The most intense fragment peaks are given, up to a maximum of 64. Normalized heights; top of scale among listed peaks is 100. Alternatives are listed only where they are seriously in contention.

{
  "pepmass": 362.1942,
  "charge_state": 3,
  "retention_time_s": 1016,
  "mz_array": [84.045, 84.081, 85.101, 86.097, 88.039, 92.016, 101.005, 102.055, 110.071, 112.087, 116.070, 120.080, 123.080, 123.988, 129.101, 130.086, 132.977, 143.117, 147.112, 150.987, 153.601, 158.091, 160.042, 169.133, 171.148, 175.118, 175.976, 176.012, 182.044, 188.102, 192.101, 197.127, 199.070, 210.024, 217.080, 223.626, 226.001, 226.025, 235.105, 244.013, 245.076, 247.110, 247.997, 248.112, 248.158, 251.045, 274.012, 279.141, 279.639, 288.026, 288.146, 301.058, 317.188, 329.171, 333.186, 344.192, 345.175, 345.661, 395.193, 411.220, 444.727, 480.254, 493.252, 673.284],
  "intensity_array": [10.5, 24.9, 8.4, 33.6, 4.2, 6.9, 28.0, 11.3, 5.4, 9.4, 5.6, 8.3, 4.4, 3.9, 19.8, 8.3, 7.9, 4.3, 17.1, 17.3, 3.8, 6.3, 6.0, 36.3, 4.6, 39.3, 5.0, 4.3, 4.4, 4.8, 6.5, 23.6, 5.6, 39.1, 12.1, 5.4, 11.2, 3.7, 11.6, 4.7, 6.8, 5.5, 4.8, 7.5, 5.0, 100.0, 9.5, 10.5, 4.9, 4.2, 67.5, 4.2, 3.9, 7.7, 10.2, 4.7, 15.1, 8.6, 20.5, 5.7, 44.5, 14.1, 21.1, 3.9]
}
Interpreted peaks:
288.146 y4++
444.727 y7++
175.118 y1
169.133 a2
197.127 b2
493.252 y8++
395.193 y6++
102.055 E immonium
279.141 y4-H2O++
84.045 E-H2O immonium
112.087 R-NH3 immonium
345.661 y5++
329.171 y8+++
158.091 y1-NH3
411.220 PVVD internal
223.626 y3++
88.039 D immonium
673.284 y5-NH3
Ranked matches:
#1 VPVVDERDR 99%
Molecular formula: C45H77N15O16; Calculated monoisotopic mass: 1083.5673 Da; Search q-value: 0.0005; Source protein: CBS domain-containing protein (NITMOv2_3859, A0A0K2GH30); Residues: 116-124; Stretches of unproven order: R7-D8

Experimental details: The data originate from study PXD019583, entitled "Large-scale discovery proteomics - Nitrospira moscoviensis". Organism(s): Nitrospira moscoviensis. Sample details: run type: fraction series; strain: M-1; genome: NZ_CP011801.1; material: cells; medium: NOB mineral salts medium with nitrite; setting: membrane bioreactor, steady state; extract: soluble protein fraction, high pH reversed-phase fractionated; fraction: high pH fraction 1. Proteolysis: trypsin. Acquisition was done on Q Exactive.